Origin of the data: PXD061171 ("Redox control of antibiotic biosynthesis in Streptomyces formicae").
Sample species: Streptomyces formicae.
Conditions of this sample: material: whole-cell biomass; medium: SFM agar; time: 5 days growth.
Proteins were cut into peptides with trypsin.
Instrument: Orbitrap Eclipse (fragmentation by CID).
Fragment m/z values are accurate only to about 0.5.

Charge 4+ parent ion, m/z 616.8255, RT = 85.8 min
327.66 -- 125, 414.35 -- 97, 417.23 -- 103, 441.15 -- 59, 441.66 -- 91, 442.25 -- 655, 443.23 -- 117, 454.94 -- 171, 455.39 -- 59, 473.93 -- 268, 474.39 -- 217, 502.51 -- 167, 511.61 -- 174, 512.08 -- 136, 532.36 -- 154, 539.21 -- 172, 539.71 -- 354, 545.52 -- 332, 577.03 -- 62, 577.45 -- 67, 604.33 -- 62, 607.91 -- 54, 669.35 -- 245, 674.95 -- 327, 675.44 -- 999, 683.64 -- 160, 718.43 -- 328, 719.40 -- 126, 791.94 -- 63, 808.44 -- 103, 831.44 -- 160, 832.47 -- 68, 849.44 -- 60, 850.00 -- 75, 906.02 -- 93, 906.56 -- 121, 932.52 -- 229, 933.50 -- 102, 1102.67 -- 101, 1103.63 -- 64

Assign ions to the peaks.
417.23	y3
532.36	y4
718.43	y5
831.44	y6
932.52	y7
1102.67	y9
791.94	y13 2+
849.44	y14 2+
906.02	y15 2+
675.44	y17 3+
442.25	b1
539.21	b2
327.66	b3 2+
441.66	b5 2+
454.94	b9 3+
473.93	b10 3+
545.52	b12 3+
683.64	b15 3+
808.44	b12-H2O 2+
414.35	a1 or y10 3+
443.23	b1 M+1
719.40	y5 M+1
832.47	y6 M+1
933.50	y7 M+1
1103.63	y9 M+1

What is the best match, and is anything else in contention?
[TMTpro]-HPDLDITEHGLTLWDLER - high

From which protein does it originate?
Multifunctional oxoglutarate decarboxylase/oxoglutarate dehydrogenase thiamine pyrophosphate-binding subunit/dihydrolipoyllysine-residue succinyltransferase subunit (J4032_06885, A0ABY3WLB5), residues 459 to 476; it is shared, with other genes numbering 1.

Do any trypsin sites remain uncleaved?
There are none.

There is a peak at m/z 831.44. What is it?
The signal at m/z 831.44 is annotated y6: the last 6 residues (LWDLER), charge 1+.

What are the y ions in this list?
y3, y4, y5, y6, y7, y9, y13, y14, y15 and y17.